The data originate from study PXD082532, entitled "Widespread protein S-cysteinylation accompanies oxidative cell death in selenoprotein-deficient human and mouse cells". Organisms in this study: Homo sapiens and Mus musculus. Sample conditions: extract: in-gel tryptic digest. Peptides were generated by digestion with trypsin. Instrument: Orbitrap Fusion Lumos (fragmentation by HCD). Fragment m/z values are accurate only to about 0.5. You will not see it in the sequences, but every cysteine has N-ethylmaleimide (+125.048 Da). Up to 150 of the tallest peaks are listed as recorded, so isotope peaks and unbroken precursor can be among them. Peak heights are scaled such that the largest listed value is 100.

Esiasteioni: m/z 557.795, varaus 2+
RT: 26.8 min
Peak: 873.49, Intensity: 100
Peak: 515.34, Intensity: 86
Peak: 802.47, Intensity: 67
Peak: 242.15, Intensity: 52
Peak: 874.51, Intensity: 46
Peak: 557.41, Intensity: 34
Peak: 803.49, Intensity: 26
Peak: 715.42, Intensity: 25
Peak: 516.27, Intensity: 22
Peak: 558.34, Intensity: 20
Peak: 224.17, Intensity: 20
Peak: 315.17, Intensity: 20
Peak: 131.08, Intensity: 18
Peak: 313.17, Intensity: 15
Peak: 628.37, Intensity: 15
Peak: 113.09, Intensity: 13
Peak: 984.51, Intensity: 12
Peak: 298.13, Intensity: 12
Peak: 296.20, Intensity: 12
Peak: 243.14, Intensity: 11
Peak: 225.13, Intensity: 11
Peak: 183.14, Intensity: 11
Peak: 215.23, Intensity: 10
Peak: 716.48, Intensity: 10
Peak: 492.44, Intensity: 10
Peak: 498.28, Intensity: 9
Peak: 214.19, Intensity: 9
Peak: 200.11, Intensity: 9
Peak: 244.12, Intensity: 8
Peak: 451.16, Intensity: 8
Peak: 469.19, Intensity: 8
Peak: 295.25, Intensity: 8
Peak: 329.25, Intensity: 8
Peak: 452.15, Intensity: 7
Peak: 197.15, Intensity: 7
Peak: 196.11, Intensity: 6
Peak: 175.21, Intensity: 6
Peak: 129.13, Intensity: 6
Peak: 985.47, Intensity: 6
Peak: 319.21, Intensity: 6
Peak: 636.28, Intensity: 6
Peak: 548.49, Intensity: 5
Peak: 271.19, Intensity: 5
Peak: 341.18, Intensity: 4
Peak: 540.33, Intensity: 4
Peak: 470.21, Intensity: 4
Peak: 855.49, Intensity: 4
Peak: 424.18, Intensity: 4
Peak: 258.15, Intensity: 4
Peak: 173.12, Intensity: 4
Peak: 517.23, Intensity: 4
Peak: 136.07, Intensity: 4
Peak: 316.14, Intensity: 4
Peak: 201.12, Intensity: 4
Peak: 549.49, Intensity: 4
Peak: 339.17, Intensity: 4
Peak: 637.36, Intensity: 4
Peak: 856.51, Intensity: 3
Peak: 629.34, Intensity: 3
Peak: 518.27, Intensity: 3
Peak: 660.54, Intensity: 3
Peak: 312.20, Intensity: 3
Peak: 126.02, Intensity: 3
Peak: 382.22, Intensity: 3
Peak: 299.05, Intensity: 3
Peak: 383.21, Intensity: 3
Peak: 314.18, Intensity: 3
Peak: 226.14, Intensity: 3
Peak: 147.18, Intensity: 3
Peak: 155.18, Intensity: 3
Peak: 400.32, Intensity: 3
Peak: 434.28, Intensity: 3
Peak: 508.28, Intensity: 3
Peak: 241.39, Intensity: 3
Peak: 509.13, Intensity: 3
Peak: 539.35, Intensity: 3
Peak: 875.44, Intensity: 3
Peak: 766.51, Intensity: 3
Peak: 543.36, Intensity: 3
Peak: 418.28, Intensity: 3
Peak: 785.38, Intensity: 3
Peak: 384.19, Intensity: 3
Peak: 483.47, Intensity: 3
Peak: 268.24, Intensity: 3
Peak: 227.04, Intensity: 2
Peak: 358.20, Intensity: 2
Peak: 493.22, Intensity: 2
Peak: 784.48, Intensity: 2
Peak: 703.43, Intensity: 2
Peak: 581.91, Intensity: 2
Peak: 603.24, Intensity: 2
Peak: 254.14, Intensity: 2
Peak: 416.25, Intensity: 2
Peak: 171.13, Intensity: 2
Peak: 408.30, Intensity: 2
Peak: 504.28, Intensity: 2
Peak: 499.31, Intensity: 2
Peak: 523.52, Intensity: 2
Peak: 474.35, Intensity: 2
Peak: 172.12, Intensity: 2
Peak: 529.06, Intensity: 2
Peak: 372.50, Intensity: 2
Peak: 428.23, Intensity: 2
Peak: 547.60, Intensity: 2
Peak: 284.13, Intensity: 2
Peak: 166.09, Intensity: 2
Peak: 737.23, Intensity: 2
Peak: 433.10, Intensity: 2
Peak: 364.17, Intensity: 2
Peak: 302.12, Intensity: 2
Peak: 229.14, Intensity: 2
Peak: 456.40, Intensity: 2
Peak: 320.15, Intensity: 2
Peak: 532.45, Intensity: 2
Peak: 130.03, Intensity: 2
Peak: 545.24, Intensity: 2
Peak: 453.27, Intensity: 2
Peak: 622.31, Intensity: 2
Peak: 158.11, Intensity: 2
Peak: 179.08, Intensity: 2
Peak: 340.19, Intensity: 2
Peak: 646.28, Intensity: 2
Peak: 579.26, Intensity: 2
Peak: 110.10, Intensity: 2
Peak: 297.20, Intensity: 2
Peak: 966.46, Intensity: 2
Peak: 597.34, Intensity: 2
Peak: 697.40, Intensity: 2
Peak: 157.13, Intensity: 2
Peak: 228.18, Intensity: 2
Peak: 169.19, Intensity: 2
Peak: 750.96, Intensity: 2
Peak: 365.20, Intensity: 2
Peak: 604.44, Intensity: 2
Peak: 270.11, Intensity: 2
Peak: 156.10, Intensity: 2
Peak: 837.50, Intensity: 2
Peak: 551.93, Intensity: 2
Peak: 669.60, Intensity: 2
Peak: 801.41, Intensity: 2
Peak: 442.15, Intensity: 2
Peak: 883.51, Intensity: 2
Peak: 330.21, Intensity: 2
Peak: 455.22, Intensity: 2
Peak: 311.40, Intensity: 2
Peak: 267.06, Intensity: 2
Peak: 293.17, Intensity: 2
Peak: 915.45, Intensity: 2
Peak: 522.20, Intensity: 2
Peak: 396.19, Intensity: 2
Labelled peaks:
y1	175.21
y3	319.21
y4	418.28
y5	515.34
y6	628.37
y6++	315.17
y7	715.42
y8	802.47
y9	873.49
b2	242.15
b3	313.17
y1-NH3	158.11
y3-NH3	302.12
y5-NH3	498.28
y8-H2O	784.48
y9-H2O	855.49
y10-NH3	984.51
y10-H2O++	492.44
b2-H2O	224.17
b3-H2O	295.25
b3-NH3	296.20
b4-H2O	382.22
b5-H2O	469.19
a2	214.19
y5-NH3 13C	499.31
y5 13C	516.27
y6 13C	629.34
y7 13C	716.48
y8 13C	803.49
y9 13C	874.51
y10-NH3 13C	985.47
Top candidate: [Acetyl]-AQASSIPVGSR, 55%